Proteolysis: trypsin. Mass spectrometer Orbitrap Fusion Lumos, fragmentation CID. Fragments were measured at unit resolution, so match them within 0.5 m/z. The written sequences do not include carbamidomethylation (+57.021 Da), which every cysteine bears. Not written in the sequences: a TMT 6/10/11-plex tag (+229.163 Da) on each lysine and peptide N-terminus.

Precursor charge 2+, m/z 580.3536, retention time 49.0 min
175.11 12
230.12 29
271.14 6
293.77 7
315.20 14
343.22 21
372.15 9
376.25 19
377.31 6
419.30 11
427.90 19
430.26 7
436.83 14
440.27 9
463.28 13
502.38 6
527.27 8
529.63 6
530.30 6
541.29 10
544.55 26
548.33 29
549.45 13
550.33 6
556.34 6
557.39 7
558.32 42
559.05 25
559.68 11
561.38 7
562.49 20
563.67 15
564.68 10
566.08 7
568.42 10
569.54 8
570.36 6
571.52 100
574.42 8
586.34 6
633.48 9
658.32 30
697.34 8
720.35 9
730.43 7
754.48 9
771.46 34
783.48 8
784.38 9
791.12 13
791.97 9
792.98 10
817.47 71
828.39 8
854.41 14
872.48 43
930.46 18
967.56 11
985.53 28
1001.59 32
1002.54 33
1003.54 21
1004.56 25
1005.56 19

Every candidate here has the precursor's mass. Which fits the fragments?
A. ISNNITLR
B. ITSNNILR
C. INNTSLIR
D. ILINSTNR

A. Ion types: b and y; matched: 11 for A, 6 for B, 6 for C and 5 for D.

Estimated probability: 0.99
Fragment ions: 175.11 (y1), 271.14 (y2-NH3), 315.20 (a1), 343.22 (b1), 372.15 (y3-NH3), 430.26 (b2), 502.38 (y4), 527.27 (b3-NH3), 571.52 (precursor-H2O 2+), 658.32 (b4), 730.43 (y6), 754.48 (b5-NH3), 771.46 (b5), 817.47 (y7), 854.41 (b6-H2O), 872.48 (b6), 967.56 (b7-H2O), 985.53 (b7)